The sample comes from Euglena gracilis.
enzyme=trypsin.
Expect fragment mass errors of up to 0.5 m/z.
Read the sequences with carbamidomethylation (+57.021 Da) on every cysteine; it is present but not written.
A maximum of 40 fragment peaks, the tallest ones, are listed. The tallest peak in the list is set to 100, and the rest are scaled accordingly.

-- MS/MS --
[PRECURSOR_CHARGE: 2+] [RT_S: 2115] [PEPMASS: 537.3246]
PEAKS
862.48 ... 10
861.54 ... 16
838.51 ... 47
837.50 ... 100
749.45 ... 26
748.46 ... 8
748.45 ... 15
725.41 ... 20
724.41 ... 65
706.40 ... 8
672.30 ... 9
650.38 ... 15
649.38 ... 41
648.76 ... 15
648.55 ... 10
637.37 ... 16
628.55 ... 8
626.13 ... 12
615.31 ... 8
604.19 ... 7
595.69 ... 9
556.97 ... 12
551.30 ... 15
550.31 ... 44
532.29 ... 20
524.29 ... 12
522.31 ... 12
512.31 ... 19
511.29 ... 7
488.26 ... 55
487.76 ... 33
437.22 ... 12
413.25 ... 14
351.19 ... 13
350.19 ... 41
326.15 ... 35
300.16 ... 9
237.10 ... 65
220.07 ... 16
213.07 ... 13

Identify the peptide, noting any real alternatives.
VHISLVVIGH
Probability: 99%

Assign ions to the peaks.
y2: 213.07
b2: 237.10
y3: 326.15
b3: 350.19
b3 13C: 351.19
b4: 437.22
y9^2: 488.26
a5: 522.31
y5: 524.29
b5-H2O: 532.29
b5: 550.31
b5 13C: 551.30
y6: 637.37
b6: 649.38
b6 13C: 650.38
y7-H2O: 706.40
y7: 724.41
y7 13C: 725.41
b7: 748.45
y8: 837.50
y8 13C: 838.51
b8: 861.54
b8 13C: 862.48

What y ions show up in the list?
y2, y3, y5, y6, y7, y8 and y9.

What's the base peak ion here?
The peak at m/z 837.50 is the ion y8, which here means the last 8 residues (ISLVVIGH), charge 1+.